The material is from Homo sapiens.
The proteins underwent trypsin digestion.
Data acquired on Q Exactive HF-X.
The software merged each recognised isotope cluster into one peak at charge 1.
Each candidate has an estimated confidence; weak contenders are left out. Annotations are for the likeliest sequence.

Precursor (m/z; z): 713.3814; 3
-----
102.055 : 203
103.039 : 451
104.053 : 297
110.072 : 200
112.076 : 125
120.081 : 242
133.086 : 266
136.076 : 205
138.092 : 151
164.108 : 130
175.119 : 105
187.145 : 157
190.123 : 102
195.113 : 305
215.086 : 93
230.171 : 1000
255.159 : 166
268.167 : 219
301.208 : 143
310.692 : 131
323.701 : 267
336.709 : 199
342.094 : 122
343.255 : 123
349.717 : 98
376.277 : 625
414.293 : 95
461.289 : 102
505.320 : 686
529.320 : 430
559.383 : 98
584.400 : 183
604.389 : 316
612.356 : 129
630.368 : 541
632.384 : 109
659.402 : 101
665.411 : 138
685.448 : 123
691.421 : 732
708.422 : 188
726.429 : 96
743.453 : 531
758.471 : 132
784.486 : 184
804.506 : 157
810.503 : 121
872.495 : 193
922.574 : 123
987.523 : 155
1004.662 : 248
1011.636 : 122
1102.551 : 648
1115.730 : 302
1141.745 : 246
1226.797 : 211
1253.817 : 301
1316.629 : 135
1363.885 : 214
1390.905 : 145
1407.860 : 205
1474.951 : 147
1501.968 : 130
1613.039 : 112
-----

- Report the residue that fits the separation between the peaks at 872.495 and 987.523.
  The spacing comes out at 115.028. That corresponds to aspartate (D), residue mass 115.027.

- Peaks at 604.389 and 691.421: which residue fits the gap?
  The two peaks differ by 87.032; this matches serine (S), residue mass 87.032.

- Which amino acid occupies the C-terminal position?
  K, lysine.

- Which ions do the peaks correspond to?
  376.277 = y1+ +K(tmt); 505.320 = y2+ +E; 604.389 = y3+ +V; 691.421 = y4+ +S; 804.506 = y5+ +I; 301.208 = b1+ +(tmt)-A; 414.293 = b2+ +L; 529.320 = b3+ +D; 630.368 = b4+ +T; 743.453 = b5+ +L; 872.495 = b6+ +E; 987.523 = b7+ +D; 1102.551 = b8+ +D; 612.356 = b4-H2O+; 1316.629 = b10-H2O+; 102.055 = imm(E); 104.053 = imm(M); 230.171 = whole tag

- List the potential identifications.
  (tmt)-ALDTLEDDMTISVEK(tmt)
Estimated confidence: confident, 99%

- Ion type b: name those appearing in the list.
  b1, b2, b3, b4, b5, b6, b7 and b8.

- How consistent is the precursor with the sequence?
  Compared with the calculated m/z (713.3816), the error amounts to -0.3 ppm.